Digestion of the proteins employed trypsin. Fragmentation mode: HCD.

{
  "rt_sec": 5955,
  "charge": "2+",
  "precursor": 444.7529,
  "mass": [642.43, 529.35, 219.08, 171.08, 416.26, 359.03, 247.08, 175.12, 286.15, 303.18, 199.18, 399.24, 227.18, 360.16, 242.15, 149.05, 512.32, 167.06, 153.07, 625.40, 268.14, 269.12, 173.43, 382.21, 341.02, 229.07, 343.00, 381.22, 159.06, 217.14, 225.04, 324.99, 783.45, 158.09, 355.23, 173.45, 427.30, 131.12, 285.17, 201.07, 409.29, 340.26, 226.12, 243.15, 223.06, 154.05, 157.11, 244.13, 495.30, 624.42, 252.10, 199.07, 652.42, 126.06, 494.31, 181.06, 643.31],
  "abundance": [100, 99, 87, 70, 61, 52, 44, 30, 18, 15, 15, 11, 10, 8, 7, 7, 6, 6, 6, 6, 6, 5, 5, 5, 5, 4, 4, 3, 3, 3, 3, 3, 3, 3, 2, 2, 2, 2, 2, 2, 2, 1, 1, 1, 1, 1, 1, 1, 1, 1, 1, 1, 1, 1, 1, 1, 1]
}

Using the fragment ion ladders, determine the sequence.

Converting the precursor at m/z 444.7529 (2+) to neutral mass gives 887.491 Da.

y ions, from the C-terminus, starting at water plus a proton (19.018):
y1 175.12: +156.10 = R
y2 303.18: +128.06 = Q
y3 416.26: +113.08 = L/I
y4 529.35: +113.09 = L/I
y5 642.43: +113.08 = L/I
How far from the last y ion to MH+? 246.07 = a gap that may be D + M (this step gives no order)

b series, N-terminal residue first, counted from a proton (1.007):
b2 247.08: +246.07 = a gap that may be D + M (this step gives no order)
b3 360.16: +113.08 = L/I

Partial sequence: {246.07}LLLQR. Each L may be isoleucine.

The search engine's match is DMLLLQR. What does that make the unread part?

- DM: calculated 246.067, observed 246.07
Its calculated mass is 887.490 Da, and the precursor gives 887.491.

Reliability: 0.99
Ion assignments: {"y1 +R": 175.12, "y2 +Q": 303.18, "y3 +L": 416.26, "y4 +L": 529.35, "y5 +L": 642.43, "b2 +DM": 247.08, "b3 +L": 360.16, "y1-H2O": 157.11, "y1-NH3": 158.09, "y2-H2O": 285.17, "y2-NH3": 286.15, "y3-NH3": 399.24, "y4-NH3": 512.32, "y5-NH3": 625.40, "b2-H2O": 229.07, "a2": 219.08, "LL-CO internal": 199.18, "LL internal": 227.18, "LQ internal": 242.15, "LLL internal": 340.26, "LLQ internal": 355.23}